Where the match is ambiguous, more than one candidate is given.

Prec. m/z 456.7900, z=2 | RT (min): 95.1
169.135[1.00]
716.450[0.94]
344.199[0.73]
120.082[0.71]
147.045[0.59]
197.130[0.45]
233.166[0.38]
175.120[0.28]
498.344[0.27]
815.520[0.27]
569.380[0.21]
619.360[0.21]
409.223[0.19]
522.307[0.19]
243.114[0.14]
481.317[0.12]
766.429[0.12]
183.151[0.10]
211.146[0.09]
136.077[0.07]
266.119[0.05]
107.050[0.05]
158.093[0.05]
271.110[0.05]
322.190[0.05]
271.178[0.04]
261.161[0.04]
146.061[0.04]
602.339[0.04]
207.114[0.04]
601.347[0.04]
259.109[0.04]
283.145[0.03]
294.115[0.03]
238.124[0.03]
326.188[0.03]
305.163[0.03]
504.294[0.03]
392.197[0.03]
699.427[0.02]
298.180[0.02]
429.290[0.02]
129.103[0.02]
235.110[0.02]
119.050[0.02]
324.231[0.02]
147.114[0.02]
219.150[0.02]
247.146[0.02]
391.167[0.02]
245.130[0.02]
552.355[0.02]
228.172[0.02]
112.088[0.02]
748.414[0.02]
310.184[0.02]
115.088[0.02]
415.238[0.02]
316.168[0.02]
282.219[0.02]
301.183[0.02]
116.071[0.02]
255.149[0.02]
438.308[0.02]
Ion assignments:
175.120  y1 +R
498.344  y4 +PLL
569.380  y5 +A
716.450  y6 +F
815.520  y7 +V
197.130  b2 +PV
344.199  b3 +F
415.238  b4 +A
158.093  y1-NH3
271.178  y2-NH3
481.317  y4-NH3
552.355  y5-NH3
699.427  y6-NH3
326.188  b3-H2O
169.135  a2
183.151  int(PL-CO)
211.146  int(PL)
219.150  int(VF-CO)
247.146  int(VF)
316.168  int(FAP)
324.231  int(PLL)
112.088  immonium R-NH3
120.082  immonium F
Peptide matches:
#1 PVFAPLLR (confidence 99%)
Molecular formula: C45H73N11O9 | Precursor mass error: +6.8 ppm | Share of listed intensity explained: 66% | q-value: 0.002 | Protein's organism: Bombyx mori | Neutral mass: 911.565 Da

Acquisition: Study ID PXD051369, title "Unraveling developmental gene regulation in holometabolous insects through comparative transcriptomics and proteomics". The sample under study is from Bombyx mori. Conditions of this sample: material: whole animal; time: egg, freshly laid (white); stage: egg. The enzyme used for digestion was trypsin. Spectra were acquired by HCD fragmentation; the instrument was Orbitrap Exploris 480.